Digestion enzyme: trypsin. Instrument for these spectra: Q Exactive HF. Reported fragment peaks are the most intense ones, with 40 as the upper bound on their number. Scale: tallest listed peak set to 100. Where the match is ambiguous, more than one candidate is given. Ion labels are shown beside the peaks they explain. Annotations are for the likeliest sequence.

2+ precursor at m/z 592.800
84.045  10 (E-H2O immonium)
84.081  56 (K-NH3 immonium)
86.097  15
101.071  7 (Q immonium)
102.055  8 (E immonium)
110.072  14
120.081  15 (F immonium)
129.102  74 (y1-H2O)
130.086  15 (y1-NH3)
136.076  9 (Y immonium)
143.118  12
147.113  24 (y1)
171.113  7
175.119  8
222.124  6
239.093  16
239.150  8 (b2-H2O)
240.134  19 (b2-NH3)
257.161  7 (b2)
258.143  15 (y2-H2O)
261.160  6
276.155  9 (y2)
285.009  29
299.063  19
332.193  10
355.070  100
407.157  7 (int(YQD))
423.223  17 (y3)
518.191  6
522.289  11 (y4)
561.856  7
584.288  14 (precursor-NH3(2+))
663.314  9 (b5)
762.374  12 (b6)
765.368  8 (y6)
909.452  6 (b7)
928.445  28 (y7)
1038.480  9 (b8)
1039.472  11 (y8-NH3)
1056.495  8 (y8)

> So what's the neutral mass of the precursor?
The calculation (m/z − 1.00728) × 2 returns 1183.585 Da.

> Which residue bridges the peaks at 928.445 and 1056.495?
Spacing 128.050 -> glutamine (Q), residue mass 128.059.

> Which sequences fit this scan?
KQYQDVFEK
Estimated probability: 99%
Close rivals: none in contention

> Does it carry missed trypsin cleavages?
The missed-cleavage count is 1, with no cut after K1.

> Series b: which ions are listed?
b2, b5, b6, b7 and b8.

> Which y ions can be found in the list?
y1, y2, y3, y4, y6, y7 and y8.

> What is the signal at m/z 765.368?
What appears at m/z 765.368 is y6, namely the last 6 residues (QDVFEK), charge 1+.